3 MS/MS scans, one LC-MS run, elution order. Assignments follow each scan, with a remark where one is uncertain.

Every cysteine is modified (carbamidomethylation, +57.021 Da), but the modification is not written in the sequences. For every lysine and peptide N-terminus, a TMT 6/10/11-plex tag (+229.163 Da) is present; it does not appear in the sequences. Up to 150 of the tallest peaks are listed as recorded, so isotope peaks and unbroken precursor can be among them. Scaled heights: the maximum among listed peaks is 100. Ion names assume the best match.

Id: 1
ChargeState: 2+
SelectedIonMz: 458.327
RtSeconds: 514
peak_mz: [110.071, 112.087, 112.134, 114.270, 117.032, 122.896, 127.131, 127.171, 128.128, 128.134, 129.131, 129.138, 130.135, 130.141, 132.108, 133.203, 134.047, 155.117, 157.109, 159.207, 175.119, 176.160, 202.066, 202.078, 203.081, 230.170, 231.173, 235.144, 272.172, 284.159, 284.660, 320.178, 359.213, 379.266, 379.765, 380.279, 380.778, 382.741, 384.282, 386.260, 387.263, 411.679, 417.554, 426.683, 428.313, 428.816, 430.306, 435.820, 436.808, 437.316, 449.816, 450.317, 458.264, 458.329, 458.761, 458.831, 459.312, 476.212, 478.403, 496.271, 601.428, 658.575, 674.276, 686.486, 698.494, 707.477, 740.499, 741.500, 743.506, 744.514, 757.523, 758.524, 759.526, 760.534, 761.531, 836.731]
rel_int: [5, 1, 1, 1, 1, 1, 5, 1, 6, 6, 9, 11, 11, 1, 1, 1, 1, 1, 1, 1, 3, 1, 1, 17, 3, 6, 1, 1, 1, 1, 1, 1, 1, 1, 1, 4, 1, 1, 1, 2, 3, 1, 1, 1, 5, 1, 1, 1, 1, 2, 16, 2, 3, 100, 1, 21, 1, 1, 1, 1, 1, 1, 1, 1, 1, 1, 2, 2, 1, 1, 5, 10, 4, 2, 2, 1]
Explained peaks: -
Hits: unidentified

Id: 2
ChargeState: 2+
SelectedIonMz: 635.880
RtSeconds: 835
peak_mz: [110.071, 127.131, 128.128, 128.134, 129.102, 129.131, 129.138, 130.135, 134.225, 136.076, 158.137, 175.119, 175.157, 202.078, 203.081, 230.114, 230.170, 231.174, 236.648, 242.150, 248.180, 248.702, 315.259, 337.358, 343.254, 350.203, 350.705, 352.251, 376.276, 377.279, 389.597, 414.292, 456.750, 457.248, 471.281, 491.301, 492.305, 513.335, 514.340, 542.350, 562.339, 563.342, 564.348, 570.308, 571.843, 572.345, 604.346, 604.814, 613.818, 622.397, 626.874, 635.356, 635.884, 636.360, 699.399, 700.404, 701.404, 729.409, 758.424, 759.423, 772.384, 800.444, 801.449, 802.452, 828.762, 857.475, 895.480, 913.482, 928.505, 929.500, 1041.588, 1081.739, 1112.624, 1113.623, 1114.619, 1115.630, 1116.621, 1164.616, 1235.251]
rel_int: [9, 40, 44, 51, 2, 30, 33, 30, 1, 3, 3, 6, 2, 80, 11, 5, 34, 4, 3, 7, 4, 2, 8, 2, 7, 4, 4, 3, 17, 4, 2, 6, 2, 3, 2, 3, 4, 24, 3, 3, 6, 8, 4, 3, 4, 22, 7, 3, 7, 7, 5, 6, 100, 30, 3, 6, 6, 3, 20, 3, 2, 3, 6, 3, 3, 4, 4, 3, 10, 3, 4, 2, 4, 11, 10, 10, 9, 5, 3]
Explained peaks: y1 +K = 376.28 | y2 +H = 513.34 | y4 +TD = 729.41 | y5 +Q = 857.48 | y6 +A = 928.51 | b1 +I = 343.25 | b2 +A = 414.29 | b3 +Q = 542.35 | b5 +TD = 758.42 | b6 +H = 895.48 | a1 = 315.26 | precursor-18^2+ = 626.87 | precursor^2+ = 635.88 | imm(H) = 110.07 | intact tag = 230.17 | reporter = 127.13 | reporter = 128.13 | reporter = 128.13 | reporter = 129.13 | reporter = 129.14 | reporter = 130.14 | intact tag 13C = 231.17 | y1 13C = 377.28 | y2 13C = 514.34 | b5 13C = 759.42
Hits:
#1 IAQTDHK, probability 50%

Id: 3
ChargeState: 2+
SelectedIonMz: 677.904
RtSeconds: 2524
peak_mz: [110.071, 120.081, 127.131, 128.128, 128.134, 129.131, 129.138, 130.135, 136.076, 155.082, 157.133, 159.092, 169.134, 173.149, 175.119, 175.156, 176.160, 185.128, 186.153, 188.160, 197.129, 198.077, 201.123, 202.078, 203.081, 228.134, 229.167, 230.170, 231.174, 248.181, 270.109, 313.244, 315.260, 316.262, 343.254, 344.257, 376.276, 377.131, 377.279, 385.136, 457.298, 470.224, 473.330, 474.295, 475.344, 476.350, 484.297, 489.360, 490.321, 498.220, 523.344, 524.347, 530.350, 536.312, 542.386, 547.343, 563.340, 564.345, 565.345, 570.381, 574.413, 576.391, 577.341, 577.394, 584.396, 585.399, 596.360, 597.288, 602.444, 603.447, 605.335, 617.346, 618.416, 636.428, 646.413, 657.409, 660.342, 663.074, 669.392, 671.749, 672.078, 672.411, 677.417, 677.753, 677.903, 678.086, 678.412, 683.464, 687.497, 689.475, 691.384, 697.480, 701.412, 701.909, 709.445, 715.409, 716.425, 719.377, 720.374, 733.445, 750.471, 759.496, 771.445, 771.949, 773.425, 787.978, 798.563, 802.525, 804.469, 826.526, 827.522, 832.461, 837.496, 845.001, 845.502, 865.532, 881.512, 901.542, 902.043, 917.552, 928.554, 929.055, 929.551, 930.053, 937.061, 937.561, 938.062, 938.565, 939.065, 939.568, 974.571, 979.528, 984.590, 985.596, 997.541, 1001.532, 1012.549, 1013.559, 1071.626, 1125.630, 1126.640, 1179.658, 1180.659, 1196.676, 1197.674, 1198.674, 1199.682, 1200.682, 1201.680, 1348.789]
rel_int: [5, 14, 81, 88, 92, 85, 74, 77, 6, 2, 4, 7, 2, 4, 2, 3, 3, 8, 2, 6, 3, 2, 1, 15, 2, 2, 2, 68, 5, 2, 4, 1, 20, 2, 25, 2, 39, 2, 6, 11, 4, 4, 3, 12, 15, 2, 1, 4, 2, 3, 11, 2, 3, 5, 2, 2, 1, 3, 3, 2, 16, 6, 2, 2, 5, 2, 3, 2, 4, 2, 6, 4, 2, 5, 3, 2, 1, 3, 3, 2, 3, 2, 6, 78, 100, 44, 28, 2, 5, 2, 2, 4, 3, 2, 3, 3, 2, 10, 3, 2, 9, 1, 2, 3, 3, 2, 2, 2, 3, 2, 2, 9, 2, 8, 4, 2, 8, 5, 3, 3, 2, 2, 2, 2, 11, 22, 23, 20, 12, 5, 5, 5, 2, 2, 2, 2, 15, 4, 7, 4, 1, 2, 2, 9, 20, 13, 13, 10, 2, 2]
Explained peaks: y1 +K = 376.28 | y2 +F = 523.34 | y3 +L = 636.43 | y4 +N = 750.47 | y5 +M = 881.51 | y6 +M = 1012.55 | b1 +I = 343.25 | b2 +M = 474.30 | b3 +M = 605.34 | b4 +N = 719.38 | b5 +L = 832.46 | b6 +F = 979.53 | y3-18 = 618.42 | y4-17 = 733.45 | a1 = 315.26 | a3 = 577.34 | a4 = 691.38 | a5 = 804.47 | precursor-17^2+ = 669.39 | precursor^2+ = 677.90 | internal MMN = 377.13 | imm(F) = 120.08 | intact tag = 230.17 | reporter = 127.13 | reporter = 128.13 | reporter = 128.13 | reporter = 129.13 | reporter = 129.14 | reporter = 130.14 | intact tag 13C = 231.17 | a1 13C = 316.26 | b1 13C = 344.26 | y1 13C = 377.28 | y2 13C = 524.35 | y6 13C = 1013.56
Hits:
#1 IMMNLFK, probability 60%
#2 LMMNLFK, probability 30%
Mass alone cannot separate the I and L versions.

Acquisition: The sample under study is from Chryseobacterium sp. P567. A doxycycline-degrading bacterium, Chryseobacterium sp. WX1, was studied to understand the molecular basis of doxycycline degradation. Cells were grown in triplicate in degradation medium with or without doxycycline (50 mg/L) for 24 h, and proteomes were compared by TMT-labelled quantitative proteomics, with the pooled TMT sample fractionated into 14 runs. Cells lysed in 8 M urea/1% SDS with sonication, BCA quantified, reduced, alkylated, digested; peptides TMT-labelled, pooled, fractionated by high-pH C18 UPLC; fractions analysed on Orbitrap Exploris 480. Sample details: strain: WX1; material: cells; time: 24 h; medium: doxycycline degradation medium. The peptides come from proteins digested with trypsin. Fragmentation by HCD; spectra measured on Orbitrap Exploris 480.